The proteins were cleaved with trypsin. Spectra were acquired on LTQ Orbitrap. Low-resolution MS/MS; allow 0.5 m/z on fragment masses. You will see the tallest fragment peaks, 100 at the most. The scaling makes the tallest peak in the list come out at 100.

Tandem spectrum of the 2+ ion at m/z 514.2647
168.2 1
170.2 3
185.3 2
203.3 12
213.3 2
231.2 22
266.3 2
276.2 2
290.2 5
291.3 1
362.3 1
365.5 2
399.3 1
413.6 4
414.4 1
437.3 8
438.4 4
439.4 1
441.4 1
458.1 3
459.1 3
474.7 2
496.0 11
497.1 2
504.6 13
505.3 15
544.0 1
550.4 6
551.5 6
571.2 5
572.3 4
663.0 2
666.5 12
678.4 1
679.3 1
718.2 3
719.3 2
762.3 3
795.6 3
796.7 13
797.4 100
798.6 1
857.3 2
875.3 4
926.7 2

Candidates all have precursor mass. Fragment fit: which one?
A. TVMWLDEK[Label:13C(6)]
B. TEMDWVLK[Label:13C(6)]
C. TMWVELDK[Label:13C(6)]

B
b and y ions matched: 3 for A, 13 for B and 3 for C.

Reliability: 0.99
Peak identities:
797.4	y6
231.2	b2
505.3	p-H2O++
203.3	a2
666.5	y5
551.5	y4
875.3	b7
762.3	b6
857.3	b7-H2O
798.6	y6 isotope